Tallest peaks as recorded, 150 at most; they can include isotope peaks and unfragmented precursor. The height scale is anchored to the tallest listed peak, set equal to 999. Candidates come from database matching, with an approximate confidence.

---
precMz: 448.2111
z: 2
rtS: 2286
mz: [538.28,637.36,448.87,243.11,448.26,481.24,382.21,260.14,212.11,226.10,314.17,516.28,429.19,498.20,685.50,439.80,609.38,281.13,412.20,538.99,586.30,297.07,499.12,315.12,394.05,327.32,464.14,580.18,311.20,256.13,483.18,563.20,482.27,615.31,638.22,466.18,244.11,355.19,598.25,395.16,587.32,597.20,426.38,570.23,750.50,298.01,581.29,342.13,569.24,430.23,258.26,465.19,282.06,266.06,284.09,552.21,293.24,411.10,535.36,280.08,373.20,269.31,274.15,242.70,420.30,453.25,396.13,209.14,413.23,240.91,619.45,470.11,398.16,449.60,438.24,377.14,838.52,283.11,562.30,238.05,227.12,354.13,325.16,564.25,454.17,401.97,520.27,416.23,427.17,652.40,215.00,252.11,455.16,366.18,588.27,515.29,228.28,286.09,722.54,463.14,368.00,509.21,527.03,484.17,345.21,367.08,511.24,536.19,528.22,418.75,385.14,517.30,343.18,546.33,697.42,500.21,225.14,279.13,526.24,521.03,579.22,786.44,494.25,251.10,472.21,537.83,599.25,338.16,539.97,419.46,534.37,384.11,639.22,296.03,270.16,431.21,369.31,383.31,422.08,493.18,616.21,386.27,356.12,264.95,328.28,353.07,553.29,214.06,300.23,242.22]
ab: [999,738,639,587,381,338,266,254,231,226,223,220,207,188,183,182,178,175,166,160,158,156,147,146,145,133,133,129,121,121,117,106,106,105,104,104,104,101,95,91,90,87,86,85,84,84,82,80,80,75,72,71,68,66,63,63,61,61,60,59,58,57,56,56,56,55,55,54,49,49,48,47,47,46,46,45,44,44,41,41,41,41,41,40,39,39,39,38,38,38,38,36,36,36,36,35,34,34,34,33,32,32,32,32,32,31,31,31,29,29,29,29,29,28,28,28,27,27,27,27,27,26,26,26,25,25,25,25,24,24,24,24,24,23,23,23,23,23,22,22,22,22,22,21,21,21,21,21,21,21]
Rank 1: NQADSVVY [very likely]
PTMs: none | Bonds covered: 5 of 7 | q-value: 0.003 | Observed mass: 894.408 Da | Stretches of unproven order: N1-Q2, V7-Y8
Fragment assignments:
b2-H2O	225.14
b2-NH3	226.10
b2	243.11
y2	281.13
b3-NH3	297.07
b3	314.17
b4-NH3	412.20
b4-NH3 M+1	413.23
b4	429.19
b4 M+1	430.23
b5-H2O	498.20
b5	516.28
b5 M+1	517.30
b6-H2O	597.20
b6-NH3	598.25
b6-NH3 M+1	599.25
b6	615.31
b6 M+1	616.21

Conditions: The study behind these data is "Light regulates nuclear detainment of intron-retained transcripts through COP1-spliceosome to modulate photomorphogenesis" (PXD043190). Taxon: Arabidopsis thaliana. The sample: genotype: DCS5 overexpression (YFP tag); treatment: immunoprecipitation bait DCS5 (YFP tag). The protease here was trypsin. Note that the data were acquired on Orbitrap Fusion with HCD fragmentation. Fragment masses are of low resolution, good to about 0.5 m/z.